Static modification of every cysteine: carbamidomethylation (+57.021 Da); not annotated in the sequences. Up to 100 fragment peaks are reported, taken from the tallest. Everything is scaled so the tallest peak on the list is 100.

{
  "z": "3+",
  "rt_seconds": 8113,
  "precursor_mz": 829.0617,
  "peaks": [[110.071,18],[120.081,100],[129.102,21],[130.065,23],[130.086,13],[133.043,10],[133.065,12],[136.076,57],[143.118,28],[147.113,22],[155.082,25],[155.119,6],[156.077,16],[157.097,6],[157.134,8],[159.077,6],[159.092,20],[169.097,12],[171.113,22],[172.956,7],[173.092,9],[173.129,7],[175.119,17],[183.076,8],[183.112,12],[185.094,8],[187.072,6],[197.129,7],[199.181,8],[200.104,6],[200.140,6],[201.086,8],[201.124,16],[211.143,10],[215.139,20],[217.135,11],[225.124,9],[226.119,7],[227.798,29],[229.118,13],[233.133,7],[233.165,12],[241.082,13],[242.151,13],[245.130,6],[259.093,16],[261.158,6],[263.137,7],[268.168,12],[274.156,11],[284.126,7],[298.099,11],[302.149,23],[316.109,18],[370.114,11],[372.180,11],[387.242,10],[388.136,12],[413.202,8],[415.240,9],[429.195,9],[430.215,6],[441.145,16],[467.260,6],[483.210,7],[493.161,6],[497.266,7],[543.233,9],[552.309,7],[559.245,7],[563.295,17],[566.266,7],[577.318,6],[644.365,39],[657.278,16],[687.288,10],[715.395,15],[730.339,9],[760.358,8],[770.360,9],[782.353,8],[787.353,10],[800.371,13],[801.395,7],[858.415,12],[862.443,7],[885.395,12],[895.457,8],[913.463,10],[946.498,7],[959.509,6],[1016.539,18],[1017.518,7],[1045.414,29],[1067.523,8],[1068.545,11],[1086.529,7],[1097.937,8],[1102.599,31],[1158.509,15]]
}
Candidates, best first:
1) GIEEEEILPGFILCDLNNLCH (prob. 0.99)
Mods: only the fixed ones | Intensity explained: 33% | Cleavages seen: 14 of 20 | From protein: Eukaryotic peptide chain release factor GTP-binding subunit ERF3A (Gspt1, Q8R050) | Neutral mass: 2484.163 Da | Specificity: one end was not made by the enzyme
Peak annotations:
imm. H 110.071
imm. F 120.081
imm. C(cam) 133.043
a(2) 143.118
y(1) 156.077
b(2) 171.113
internal LPG 268.168
y(2)-H2O 298.099
internal PGF 302.149
y(2) 316.109
internal IEE 372.180
internal EEE 388.136
b(4) 429.195
y(4) 543.233
y(5) 657.278
b(6) 687.288
y(6) 770.360
b(7)-H2O 782.353
b(7) 800.371
y(7) 885.395
b(8)-H2O 895.457
b(8) 913.463
y(8) 1045.414
b(10) 1067.523
y(9) 1158.509

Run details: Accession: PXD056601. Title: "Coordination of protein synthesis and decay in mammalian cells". Sample: Mus musculus. Enzyme: trypsin. Measured on Orbitrap Exploris 480 (HCD).